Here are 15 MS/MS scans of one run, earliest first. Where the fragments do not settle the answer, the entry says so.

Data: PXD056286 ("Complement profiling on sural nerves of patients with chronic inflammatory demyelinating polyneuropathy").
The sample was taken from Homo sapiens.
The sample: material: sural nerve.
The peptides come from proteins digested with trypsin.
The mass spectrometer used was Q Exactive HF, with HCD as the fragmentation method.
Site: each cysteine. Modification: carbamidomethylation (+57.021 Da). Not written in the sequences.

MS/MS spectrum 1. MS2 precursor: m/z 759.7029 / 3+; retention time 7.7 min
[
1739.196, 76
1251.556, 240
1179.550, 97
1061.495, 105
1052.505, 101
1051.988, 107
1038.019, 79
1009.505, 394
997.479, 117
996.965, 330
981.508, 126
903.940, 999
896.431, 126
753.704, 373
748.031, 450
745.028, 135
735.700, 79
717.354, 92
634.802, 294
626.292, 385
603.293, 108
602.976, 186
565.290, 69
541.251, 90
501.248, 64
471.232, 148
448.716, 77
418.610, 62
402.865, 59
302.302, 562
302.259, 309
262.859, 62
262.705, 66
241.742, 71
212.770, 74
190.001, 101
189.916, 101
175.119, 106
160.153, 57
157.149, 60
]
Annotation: y1+ (175.119), y10++ (501.248), y13++ (634.802), y19++ (903.940), y21++ (996.965), b5+ (471.232), b10+ (896.431), b10++ (448.716), b11+ (1009.505), b23++ (1051.988), y11-NH3++ (541.251), y13-NH3+ (1251.556), y13-NH3++ (626.292), a11+ (981.508), precursor-H2O+++ (753.704)
Ranking:
  GARGEP(ox)GPTGLP(ox)GPP(ox)GERGGP(ox)GSR, 30%

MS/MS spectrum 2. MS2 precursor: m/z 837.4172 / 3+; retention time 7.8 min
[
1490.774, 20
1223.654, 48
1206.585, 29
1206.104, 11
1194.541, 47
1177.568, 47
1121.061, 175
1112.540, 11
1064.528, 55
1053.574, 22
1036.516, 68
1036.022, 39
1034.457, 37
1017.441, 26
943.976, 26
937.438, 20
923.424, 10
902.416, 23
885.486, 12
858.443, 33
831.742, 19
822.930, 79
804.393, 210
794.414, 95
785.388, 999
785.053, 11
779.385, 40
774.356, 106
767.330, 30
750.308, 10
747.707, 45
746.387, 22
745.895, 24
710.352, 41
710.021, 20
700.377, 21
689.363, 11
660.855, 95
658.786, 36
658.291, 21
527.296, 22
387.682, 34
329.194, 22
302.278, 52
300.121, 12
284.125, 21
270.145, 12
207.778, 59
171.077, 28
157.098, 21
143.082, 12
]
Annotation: y3+ (329.194), y7+ (700.377), y9+ (885.486), y11+ (1053.574), y11++ (527.296), y13+ (1223.654), y14++ (660.855), y15++ (689.363), y16+ (1490.774), y16++ (745.895), y17++ (794.414), y18++ (822.930), y19++ (858.443), y21++ (943.976), y23++ (1036.022), y24++ (1064.528), y25++ (1121.061), y25+++ (747.707), y26++ (1177.568), y26+++ (785.388), y27++ (1206.104), y27+++ (804.393), b2+ (157.098), b3+ (270.145), b11+ (923.424), y25-NH3++ (1112.540), precursor-NH3+++ (831.742), internal-GP(ox)P(ox) (284.125), y23++ M+1 (1036.516)
Ranking:
  VGP(ox)P(ox)GPSGNAGPP(ox)GPP(ox)GPAGKEGGKGPR, 75%

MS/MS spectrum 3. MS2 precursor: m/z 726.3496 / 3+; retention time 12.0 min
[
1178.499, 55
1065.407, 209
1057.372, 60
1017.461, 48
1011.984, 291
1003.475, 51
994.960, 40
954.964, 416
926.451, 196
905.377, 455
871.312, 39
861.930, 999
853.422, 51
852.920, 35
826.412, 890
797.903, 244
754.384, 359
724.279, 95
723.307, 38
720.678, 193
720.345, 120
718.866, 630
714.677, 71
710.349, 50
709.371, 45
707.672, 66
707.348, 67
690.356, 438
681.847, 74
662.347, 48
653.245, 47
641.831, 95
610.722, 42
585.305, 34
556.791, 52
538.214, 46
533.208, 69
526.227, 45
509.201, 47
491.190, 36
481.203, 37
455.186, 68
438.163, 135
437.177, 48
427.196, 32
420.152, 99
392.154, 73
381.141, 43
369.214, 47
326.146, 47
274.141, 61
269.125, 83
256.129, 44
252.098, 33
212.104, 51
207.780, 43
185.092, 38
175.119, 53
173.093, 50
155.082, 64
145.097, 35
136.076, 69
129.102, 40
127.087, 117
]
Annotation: y1+ (175.119), y11++ (556.791), y12++ (585.305), y13++ (641.831), y14++ (690.356), y15++ (718.866), y16++ (754.384), y17++ (797.903), y18++ (826.412), y19++ (861.930), y20++ (926.451), y21++ (954.964), y22++ (1011.984), b2+ (155.082), b3+ (269.125), b4+ (326.146), b5+ (455.186), b6+ (526.227), y14-NH3++ (681.847), y15-NH3++ (710.349), y19-H2O++ (852.920), y19-NH3++ (853.422), y22-NH3++ (1003.475), b3-NH3+ (252.098), b5-H2O+ (437.177), b5-NH3+ (438.163), b6-NH3+ (509.201), b9-H2O+ (723.307), a2+ (127.087), a5+ (427.196), precursor-H2O+++ (720.345), precursor-NH3+++ (720.678), internal-PN (212.104)
Ranking:
  GPNGEAGSAGPP(ox)GPP(ox)GLRGSP(ox)GSR, 65%

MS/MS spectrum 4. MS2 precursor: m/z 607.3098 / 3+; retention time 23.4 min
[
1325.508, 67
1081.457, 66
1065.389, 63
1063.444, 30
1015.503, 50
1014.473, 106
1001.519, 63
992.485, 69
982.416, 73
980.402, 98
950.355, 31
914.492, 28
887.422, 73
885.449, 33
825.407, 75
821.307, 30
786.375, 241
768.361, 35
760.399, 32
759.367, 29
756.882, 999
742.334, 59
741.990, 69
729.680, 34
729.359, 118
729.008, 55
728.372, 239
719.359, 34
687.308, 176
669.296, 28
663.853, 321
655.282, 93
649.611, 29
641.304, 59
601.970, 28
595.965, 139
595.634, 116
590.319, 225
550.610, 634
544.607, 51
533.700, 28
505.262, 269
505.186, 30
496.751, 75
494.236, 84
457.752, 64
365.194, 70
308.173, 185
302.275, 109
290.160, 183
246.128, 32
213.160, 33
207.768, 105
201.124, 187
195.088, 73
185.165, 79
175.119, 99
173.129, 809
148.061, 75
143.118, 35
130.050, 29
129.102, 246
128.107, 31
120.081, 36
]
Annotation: y1+ (175.119), y10++ (505.262), y12++ (590.319), y13++ (663.853), y14++ (728.372), y15++ (756.882), y16++ (825.407), y16+++ (550.610), b3+ (308.173), b4+ (365.194), b5+ (494.236), b6+ (641.304), y10-NH3+ (992.485), y10-NH3++ (496.751), b3-H2O+ (290.160), a2+ (143.118), imm. F (120.081)
Ranking:
  GLHGEFGLP(ox)GPAGPRGER, 35%

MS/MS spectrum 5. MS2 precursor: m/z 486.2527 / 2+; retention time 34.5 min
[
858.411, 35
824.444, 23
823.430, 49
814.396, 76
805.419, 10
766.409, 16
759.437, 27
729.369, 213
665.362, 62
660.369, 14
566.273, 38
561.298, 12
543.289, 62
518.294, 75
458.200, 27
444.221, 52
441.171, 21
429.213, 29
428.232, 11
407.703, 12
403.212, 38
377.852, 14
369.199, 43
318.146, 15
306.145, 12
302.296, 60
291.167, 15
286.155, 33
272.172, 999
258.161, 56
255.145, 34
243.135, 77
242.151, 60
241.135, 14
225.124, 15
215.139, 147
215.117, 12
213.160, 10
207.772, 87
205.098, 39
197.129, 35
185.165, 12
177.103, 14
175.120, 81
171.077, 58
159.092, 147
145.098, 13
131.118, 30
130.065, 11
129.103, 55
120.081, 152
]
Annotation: y1+ (175.120), y2+ (272.172), y4+ (444.221), y5+ (543.289), y6+ (729.369), y7+ (858.411), b2+ (243.135), b3+ (429.213), y2-NH3+ (255.145), b2-H2O+ (225.124), a2+ (215.139), internal-WV-CO (258.161), internal-WV (286.155), imm. W (159.092)
Ranking:
  IQ(deam)WVGDPR, 98%
Elemental formula: C44H66N12O13
Order not fixed by the main ion series: G5-D6

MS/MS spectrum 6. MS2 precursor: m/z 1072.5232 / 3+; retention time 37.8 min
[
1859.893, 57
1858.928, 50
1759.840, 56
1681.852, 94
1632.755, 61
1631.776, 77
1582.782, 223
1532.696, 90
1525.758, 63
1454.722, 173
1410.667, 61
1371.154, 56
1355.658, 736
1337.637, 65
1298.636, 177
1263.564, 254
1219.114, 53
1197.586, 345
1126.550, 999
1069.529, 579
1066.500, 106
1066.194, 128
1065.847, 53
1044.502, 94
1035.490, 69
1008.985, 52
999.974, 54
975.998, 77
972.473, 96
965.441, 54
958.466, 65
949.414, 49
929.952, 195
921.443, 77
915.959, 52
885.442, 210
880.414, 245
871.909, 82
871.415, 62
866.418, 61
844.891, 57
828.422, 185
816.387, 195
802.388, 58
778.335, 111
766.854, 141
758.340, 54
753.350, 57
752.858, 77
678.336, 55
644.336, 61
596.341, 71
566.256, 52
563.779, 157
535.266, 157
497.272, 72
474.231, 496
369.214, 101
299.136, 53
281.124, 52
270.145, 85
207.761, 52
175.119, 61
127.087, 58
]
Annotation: none made
Ranking: none found

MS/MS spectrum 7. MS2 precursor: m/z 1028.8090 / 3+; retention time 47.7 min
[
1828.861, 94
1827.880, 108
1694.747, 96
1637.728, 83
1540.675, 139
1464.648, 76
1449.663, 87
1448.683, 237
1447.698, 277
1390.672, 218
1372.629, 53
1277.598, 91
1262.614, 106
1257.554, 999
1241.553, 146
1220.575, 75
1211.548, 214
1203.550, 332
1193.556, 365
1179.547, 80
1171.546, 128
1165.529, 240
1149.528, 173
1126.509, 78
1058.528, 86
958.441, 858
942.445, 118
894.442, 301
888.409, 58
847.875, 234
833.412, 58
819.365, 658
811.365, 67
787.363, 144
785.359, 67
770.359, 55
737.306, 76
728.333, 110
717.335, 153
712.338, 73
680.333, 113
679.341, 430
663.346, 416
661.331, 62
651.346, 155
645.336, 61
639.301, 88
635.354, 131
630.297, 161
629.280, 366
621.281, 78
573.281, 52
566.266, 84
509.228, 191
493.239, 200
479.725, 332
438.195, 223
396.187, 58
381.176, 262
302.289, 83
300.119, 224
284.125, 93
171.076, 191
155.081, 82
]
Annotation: y5+ (573.281), y6+ (630.297), y7+ (717.335), y10+ (958.441), y10++ (479.725), y13+ (1257.554), y13++ (629.280), y16+ (1540.675), y17+ (1637.728), y17++ (819.365), y18+ (1694.747), y18++ (847.875), y23++ (1126.509), y25++ (1211.548), y29++ (1372.629), b8+ (663.346), b10+ (833.412), b12+ (1058.528), b14+ (1262.614), b15+ (1390.672), b16+ (1447.698), b20+ (1827.880), y8-H2O+ (770.359), y10-CH4SO+ (894.442), y13-CH4SO+ (1193.556), y17-CH4SO++ (787.363), y25-CH4SO++ (1179.547), b8-H2O+ (645.336), a8+ (635.354), internal-GP (155.081), internal-P(ox)G (171.076), internal-PGE (284.125), internal-GEP(ox) (300.119), internal-PPGE (381.176), internal-P(ox)GPQ (396.187), internal-P(ox)GPPGA (493.239)
Ranking:
  GLP(ox)GPPGAP(ox)GPQGFQGPPGEP(ox)GEP(ox)GASGPM(ox)GPR, 10%
  GLP(ox)GPP(ox)GAPGPQGFQGPPGEP(ox)GEP(ox)GASGPM(ox)GPR, 10%
  GLPGPP(ox)GAP(ox)GPQGFQGPPGEP(ox)GEP(ox)GASGPM(ox)GPR, 5%
Too few site-determining ions to place the modification firmly.

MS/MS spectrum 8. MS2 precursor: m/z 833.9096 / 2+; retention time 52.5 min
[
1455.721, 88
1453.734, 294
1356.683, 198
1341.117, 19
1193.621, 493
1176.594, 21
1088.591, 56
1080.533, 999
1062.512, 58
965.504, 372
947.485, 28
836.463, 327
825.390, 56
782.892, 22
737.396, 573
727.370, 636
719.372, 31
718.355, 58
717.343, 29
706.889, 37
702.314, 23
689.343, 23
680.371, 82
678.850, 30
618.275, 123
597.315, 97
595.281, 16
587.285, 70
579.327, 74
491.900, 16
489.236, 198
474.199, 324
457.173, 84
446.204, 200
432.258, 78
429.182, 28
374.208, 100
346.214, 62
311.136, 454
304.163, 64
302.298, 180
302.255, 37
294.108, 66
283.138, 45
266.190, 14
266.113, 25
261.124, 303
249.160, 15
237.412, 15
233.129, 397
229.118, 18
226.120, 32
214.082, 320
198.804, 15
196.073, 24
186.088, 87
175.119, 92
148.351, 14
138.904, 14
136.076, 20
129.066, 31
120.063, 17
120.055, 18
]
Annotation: y1+ (175.119), y2+ (304.163), y3+ (432.258), y4+ (579.327), y5+ (680.371), y6+ (737.396), y7+ (836.463), y8+ (965.504), y9+ (1080.533), y10+ (1193.621), y10++ (597.315), y11+ (1356.683), y11++ (678.850), y12+ (1453.734), y12++ (727.370), b2+ (214.082), b3+ (311.136), b4+ (474.199), b5+ (587.285), b6+ (702.314), y10-NH3+ (1176.594), y13-NH3++ (782.892), b2-H2O+ (196.073), b3-NH3+ (294.108), b4-NH3+ (457.173), a2+ (186.088), a3+ (283.138), a4+ (446.204), precursor-NH3++ (825.390), internal-QP (226.120), internal-ID (229.118), internal-PY-CO (233.129), internal-PY (261.124), internal-PYI (374.208), internal-PYID (489.236), internal-PYIDE (618.275), internal-PYIDEV (717.343), imm. Y (136.076)
Ranking:
  (fo)-GQPYIDEVGTFKER, 85%
Elemental formula: C74H111N19O25
Order not fixed by the main ion series: G1-Q2

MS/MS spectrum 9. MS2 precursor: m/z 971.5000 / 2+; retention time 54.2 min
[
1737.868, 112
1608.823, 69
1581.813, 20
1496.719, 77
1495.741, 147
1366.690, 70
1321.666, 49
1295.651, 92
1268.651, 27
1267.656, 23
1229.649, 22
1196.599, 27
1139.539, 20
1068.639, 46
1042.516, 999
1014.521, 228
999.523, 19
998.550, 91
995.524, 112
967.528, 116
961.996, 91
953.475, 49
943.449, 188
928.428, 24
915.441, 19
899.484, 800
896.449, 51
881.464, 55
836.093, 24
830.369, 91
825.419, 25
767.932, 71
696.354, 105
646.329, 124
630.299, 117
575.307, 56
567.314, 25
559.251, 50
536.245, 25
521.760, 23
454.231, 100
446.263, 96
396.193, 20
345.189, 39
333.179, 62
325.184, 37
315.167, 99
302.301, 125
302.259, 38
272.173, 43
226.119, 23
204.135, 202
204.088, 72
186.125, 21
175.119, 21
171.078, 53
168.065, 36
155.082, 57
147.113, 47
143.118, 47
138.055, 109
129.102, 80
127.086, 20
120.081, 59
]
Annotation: y1+ (147.113), y2+ (204.135), y3+ (333.179), y4+ (446.263), y5+ (575.307), y9+ (899.484), y10+ (998.550), b5+ (559.251), b8+ (830.369), b9+ (943.449), b10+ (1042.516), b10++ (521.760), b12+ (1196.599), b13+ (1295.651), b14+ (1366.690), b15+ (1495.741), b16+ (1608.823), b17+ (1737.868), y1-H2O+ (129.102), y2-H2O+ (186.125), y3-H2O+ (315.167), y9-H2O+ (881.464), a10+ (1014.521), precursor-H2O++ (961.996), internal-PG-CO (127.086), internal-PG (155.082), internal-PGVAE (454.231), internal-PGVAEL (567.314)
Ranking:
  GRDTEAAELVPGVAELEGK picked at isotope +1, 99%
Elemental formula: C82H137N23O31
Order not fixed by the main ion series: G1-E5, A6-E8, P11-G12

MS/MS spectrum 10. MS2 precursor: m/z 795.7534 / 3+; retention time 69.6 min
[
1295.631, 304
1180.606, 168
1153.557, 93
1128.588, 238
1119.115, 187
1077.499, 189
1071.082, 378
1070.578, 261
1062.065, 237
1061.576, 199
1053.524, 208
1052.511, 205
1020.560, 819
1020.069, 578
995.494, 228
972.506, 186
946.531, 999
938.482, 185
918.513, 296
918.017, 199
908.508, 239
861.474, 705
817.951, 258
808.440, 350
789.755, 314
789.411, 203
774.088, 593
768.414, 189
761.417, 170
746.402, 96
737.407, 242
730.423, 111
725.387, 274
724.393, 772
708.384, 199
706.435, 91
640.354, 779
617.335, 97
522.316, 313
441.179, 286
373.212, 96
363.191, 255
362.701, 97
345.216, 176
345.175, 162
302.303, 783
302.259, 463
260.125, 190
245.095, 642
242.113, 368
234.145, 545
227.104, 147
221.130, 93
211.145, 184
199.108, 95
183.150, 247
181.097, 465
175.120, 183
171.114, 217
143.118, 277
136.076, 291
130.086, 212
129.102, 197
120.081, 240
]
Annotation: y2+ (234.145), y3+ (363.191), y12++ (640.354), y14++ (761.417), y15++ (817.951), y16++ (861.474), y17++ (918.017), y18++ (946.531), y19++ (1020.069), y20++ (1070.578), y21++ (1119.115), b2+ (245.095), y1-H2O+ (129.102), y1-NH3+ (130.086), y3-H2O+ (345.175), y20-H2O++ (1061.576), y20-NH3++ (1062.065), b2-CH4SO+ (181.097), precursor-CH4SO+++ (774.088), precursor-H2O+++ (789.411), precursor-NH3+++ (789.755), imm. F (120.081), y17++ M+1 (918.513), y20++ M+1 (1071.082)
Ranking:
  M(ox)PTFGLSLLEPRPAAPEVVESK picked at isotope +1, 65%
  MP(ox)TFGLSLLEPRPAAPEVVESK picked at isotope +1, 35%
Too few site-determining ions to place the modification firmly.

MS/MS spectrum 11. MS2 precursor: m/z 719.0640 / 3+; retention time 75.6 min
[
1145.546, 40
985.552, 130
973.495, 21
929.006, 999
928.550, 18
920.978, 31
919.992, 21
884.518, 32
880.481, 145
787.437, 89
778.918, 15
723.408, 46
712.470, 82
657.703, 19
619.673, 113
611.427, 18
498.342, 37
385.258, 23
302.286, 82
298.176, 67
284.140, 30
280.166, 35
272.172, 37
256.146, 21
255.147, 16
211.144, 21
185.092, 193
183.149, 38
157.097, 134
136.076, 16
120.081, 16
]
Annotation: y16++ (929.006), y16+++ (619.673), y17++ (985.552), b2+ (185.092), b3+ (298.176), y16-H2O++ (919.992), b3-H2O+ (280.166), a2+ (157.097), internal-PL-CO (183.149), internal-PL (211.144)
Ranking:
  SPLVMDVLNIQGVQRSLER picked at isotope +1, 60%

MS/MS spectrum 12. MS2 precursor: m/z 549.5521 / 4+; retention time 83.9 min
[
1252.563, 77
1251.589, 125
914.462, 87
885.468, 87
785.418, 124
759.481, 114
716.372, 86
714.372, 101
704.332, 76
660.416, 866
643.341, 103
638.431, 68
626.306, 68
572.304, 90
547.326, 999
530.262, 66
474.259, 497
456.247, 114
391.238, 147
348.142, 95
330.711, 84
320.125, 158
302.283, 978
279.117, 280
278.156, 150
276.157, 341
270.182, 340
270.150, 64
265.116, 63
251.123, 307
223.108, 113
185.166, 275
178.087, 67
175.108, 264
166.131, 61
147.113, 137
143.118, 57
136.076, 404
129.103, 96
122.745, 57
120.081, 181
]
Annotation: y1+ (147.113), y2+ (278.156), y3+ (391.238), y5+ (547.326), y6+ (660.416), y6++ (330.711), y7+ (759.481), b13+ (1251.589), b13++ (626.306), y1-H2O+ (129.103), b3-H2O+ (320.125), b7-H2O+ (704.332), a2+ (223.108), internal-VIG (270.182), imm. Y (136.076)
Ranking:
  YSSLAEAASKADGLAVIGVLMK picked at isotope +1, 90%
Elemental formula: C97H164N24O31S
Order not fixed by the main ion series: Y1-G13, L14-A15, G18-V19

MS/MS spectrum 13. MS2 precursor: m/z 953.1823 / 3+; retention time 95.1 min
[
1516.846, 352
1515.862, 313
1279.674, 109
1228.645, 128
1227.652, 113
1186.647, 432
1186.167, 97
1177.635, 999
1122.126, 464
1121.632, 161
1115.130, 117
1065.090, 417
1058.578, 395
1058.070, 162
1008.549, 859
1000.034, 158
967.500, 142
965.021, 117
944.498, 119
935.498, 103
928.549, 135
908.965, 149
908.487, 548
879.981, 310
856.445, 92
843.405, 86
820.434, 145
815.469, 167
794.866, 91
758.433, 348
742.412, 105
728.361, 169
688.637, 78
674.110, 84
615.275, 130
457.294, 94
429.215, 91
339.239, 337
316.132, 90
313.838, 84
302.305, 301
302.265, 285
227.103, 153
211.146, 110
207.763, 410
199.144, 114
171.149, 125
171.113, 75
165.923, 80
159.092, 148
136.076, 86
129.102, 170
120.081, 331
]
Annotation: y8+ (820.434), y9+ (967.500), y11+ (1177.635), y14+ (1515.862), y14++ (758.433), y19++ (1008.549), y20++ (1065.090), y21++ (1121.632), b2+ (171.113), b5+ (615.275), b6+ (728.361), y19-NH3++ (1000.034), b16-H2O++ (879.981), internal-PL (211.146), internal-PLK (339.239), internal-WEL (429.215), imm. F (120.081), imm. Y (136.076), imm. W (159.092), y21++ M+1 (1122.126)
Ranking:
  IGEWELIQESGVPLKPLFGPGYTGIR picked at isotope +1, 90%
Elemental formula: C134H206N32O37
Order not fixed by the main ion series: I1-G2, E3-E5, Q8-V12, P13-K15, P16-L17, G19-R26

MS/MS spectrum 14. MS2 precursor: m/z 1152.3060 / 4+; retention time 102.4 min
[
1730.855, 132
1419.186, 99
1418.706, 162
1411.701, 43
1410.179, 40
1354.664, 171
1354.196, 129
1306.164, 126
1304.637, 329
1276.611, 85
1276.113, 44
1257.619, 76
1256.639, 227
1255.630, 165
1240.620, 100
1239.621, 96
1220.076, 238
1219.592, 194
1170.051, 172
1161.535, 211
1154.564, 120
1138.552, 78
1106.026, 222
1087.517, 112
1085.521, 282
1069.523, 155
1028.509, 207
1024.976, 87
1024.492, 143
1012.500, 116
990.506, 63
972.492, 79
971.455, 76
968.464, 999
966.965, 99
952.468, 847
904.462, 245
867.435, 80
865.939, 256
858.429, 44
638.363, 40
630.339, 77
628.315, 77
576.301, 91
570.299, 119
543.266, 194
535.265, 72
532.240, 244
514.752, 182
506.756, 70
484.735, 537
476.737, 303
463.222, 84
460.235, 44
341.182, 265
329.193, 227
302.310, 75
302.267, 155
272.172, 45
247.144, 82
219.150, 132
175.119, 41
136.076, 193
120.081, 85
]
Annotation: y1+ (175.119), y5+ (638.363), y14+ (1730.855), y14++ (865.939), y16++ (966.965), y17++ (1024.492), y18++ (1106.026), y19++ (1170.051), y20++ (1219.592), y21++ (1276.113), y22++ (1304.637), y26+++ (1012.500), b2+ (247.144), b4+ (463.222), b5+ (576.301), b9+ (990.506), y19-NH3++ (1161.535), b9-H2O+ (972.492), a2+ (219.150), imm. F (120.081), imm. Y (136.076), y21++ M+1 (1276.611)
Ranking:
  FVSEIVDTVYEDGDSIQVGLVQYN(deam)SDPTDEFFLKDFSTKR picked at isotope +2, 90%
Elemental formula: C207H307N47O72
Order not fixed by the main ion series: F1-V2, S3-E4, V6-V9, Y10-D14, S15-V18, S25-D26, P27-D35, F36-K39

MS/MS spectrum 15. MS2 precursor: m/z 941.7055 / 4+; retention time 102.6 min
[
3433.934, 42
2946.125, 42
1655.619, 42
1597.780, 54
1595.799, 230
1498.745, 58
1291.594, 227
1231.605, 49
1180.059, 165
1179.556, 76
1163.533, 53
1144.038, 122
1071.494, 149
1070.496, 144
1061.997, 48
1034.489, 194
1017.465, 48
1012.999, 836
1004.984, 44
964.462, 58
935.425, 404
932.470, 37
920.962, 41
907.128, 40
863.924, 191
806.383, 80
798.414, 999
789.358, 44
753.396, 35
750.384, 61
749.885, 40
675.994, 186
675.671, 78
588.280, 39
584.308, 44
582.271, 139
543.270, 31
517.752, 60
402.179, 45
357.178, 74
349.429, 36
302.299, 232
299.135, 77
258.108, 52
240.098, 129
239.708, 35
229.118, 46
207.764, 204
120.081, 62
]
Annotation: y11+ (1231.605), y14+ (1498.745), y14++ (749.885), y15+ (1595.799), y15++ (798.414), y16++ (863.924), y17++ (920.962), y18++ (964.462), y19++ (1012.999), y19+++ (675.671), y20++ (1070.496), y21++ (1144.038), y22++ (1179.556), b5+ (588.280), b7+ (806.383), b8+ (935.425), b9+ (1034.489), b10+ (1163.533), b11+ (1291.594), y10-NH3++ (543.270), y20-NH3++ (1061.997), b7-NH3+ (789.358), b9-NH3+ (1017.465), internal-EV (229.118), internal-EQ-H2O (240.098), internal-EQ (258.108), internal-PSN (299.135), internal-VEQ (357.178), imm. F (120.081), y14++ M+1 (750.384), y22++ M+1 (1180.059)
Ranking:
  NPVNYFAEVEQIAFDPSNMPPGIEASPDKMLQGR picked at isotope +2, 85%
Elemental formula: C166H253N43O53S2
Order not fixed by the main ion series: N1-Y5, F6-A7, P21-I23, E24-R34